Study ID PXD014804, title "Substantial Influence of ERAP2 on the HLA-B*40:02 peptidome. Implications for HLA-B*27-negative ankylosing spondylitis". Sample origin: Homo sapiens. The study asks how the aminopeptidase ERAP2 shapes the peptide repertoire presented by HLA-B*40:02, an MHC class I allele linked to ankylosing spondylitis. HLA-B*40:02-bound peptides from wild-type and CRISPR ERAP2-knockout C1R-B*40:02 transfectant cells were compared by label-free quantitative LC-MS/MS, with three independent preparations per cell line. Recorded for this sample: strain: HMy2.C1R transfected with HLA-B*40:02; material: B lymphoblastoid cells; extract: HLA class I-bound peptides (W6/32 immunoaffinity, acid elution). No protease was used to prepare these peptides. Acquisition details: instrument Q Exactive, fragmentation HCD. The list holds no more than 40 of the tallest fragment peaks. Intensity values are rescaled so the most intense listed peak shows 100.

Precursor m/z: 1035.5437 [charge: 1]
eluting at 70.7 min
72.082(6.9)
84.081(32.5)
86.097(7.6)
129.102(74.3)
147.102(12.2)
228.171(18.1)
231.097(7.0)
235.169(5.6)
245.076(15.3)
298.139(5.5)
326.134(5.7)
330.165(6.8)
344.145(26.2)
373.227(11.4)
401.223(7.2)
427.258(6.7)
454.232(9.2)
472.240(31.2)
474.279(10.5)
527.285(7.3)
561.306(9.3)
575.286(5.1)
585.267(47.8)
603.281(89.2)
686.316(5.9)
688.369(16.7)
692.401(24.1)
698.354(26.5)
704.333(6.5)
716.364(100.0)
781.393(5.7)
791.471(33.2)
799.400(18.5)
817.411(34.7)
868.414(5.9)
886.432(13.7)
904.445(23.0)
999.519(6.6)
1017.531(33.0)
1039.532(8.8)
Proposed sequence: EDVKMITSL
ID confidence: 99%
Close rivals: none close
Formula: C44H78N10O16S
Monoisotopic mass: 1034.5318 Da
Precursor error: +4.5 ppm
Bonds covered: 7 of 8
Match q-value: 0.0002
Protein: DNA replication licensing factor MCM2 (MCM2, P49736)
Position in protein: 459-467
Protein's organism: Homo sapiens
Observed mass: 1034.536 Da
Residues whose order the peaks leave open: E1-D2
Marked peaks: 72.082 -> imm(V); 84.081 -> imm(K-NH3); 86.097 -> imm(L/I); 228.171 -> int. VK; 245.076 -> b2; 344.145 -> b3; 373.227 -> int. KMI; 454.232 -> b4-H2O; 472.240 -> b4; 575.286 -> a5; 585.267 -> b5-H2O; 603.281 -> b5; 688.369 -> a6; 692.401 -> y6; 698.354 -> b6-H2O; 716.364 -> b6; 791.471 -> y7; 799.400 -> b7-H2O; 817.411 -> b7; 886.432 -> b8-H2O; 904.445 -> b8; 1017.531 -> prec-H2O